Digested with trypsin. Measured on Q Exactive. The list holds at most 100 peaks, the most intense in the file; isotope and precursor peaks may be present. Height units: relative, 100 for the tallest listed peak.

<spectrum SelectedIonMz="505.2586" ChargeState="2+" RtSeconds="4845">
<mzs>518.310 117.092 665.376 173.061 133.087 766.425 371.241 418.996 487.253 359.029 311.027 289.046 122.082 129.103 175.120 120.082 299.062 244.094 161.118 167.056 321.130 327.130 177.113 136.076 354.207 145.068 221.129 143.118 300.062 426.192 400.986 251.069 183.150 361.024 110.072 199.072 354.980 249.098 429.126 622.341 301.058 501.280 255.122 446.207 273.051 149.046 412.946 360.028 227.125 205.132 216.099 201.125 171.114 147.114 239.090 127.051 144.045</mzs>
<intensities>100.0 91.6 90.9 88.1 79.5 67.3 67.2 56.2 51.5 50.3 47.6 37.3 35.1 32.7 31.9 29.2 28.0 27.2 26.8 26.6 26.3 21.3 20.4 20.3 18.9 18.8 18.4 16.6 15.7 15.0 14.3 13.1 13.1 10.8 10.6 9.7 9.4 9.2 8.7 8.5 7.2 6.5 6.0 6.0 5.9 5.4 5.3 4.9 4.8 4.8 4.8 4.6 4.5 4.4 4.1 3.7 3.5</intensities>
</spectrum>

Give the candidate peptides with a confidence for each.
DGATFFPVR 99%

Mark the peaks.
175.120 [y1]; 371.241 [y3]; 518.310 [y4]; 665.376 [y5]; 766.425 [y6]; 244.094 [b3]; 501.280 [y4-NH3]; 327.130 [b4-H2O]; 216.099 [a3]; 120.082 [Imm-F]

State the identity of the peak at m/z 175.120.
m/z 175.120 is y1: the last residue (R), charge 1+.